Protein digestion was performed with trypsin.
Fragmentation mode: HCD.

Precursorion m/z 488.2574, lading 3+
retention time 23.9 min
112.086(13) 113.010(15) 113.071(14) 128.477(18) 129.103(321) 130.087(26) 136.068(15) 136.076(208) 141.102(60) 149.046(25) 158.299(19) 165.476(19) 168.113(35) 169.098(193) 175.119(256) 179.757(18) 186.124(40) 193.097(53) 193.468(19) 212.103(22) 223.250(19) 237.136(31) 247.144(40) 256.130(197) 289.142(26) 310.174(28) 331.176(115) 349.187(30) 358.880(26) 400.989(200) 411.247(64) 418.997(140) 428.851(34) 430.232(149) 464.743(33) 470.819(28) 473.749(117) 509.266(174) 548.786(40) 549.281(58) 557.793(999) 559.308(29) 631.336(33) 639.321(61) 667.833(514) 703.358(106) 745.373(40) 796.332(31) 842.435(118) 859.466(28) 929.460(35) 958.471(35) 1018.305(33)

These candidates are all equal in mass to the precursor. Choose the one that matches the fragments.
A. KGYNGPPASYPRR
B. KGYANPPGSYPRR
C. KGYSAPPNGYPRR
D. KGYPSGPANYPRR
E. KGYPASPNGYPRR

E fits best. Matched b and y ions: 6 for A, 6 for B, 8 for C, 7 for D and 10 for E.

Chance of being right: 0.99
Ion assignments: 112.086: R-NH3 immonium | 136.076: Y immonium | 168.113: b2-H2O | 169.098: b2-NH3 | 175.119: y1 | 186.124: b2 | 212.103: internal-PN | 256.130: internal-PAS | 331.176: b3-H2O | 349.187: b3 | 411.247: y3-NH3 | 430.232: y7++ | 464.743: y8-H2O++ | 473.749: y8++ | 509.266: y9++ | 548.786: y10-H2O++ | 549.281: y10-NH3++ | 557.793: y10++ | 631.336: y5-NH3 | 639.321: y11++ | 667.833: y12++ | 745.373: y6-NH3 | 842.435: y7-NH3 | 859.466: y7 | 929.460: y8-NH3